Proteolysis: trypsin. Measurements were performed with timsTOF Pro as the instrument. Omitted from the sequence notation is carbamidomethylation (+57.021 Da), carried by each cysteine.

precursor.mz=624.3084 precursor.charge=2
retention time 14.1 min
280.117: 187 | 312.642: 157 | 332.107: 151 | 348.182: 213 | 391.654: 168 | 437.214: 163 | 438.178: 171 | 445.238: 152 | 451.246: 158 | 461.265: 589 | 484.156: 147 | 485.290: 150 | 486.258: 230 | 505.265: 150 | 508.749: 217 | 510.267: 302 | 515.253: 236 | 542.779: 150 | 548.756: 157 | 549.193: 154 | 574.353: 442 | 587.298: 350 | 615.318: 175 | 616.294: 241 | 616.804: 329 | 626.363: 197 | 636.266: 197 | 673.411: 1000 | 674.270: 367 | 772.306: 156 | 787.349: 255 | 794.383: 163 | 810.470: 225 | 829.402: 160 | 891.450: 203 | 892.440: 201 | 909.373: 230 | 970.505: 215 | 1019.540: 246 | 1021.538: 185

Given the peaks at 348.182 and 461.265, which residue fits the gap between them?
They sit 113.083 apart, and that matches leucine or isoleucine (L/I) (residue mass 113.084).

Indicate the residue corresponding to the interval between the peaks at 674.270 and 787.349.
The step is 113.079; leucine or isoleucine (L/I) has residue mass 113.084 and matches it.

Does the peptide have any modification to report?
Nope.

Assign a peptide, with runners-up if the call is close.
YNCHVLLNSK
Certainty: 99%

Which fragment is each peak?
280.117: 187 [?] | 312.642: 157 [?] | 332.107: 151 [?] | 348.182: 213 [y3] | 391.654: 168 [?] | 437.214: 163 [?] | 438.178: 171 [?] | 445.238: 152 [?] | 451.246: 158 [?] | 461.265: 589 [y4] | 484.156: 147 [?] | 485.290: 150 [?] | 486.258: 230 [?] | 505.265: 150 [?] | 508.749: 217 [?] | 510.267: 302 [?] | 515.253: 236 [?] | 542.779: 150 [y9++] | 548.756: 157 [?] | 549.193: 154 [?] | 574.353: 442 [y5] | 587.298: 350 [?] | 615.318: 175 [prec-H2O++] | 616.294: 241 [?] | 616.804: 329 [?] | 626.363: 197 [?] | 636.266: 197 [?] | 673.411: 1000 [y6] | 674.270: 367 [b5] | 772.306: 156 [?] | 787.349: 255 [b6] | 794.383: 163 [?] | 810.470: 225 [y7] | 829.402: 160 [?] | 891.450: 203 [?] | 892.440: 201 [?] | 909.373: 230 [?] | 970.505: 215 [y8] | 1019.540: 246 [?] | 1021.538: 185 [?]

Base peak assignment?
The peak at m/z 673.411 is the ion y6, which here means the last 6 residues (VLLNSK), charge 1+.

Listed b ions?
b5 and b6.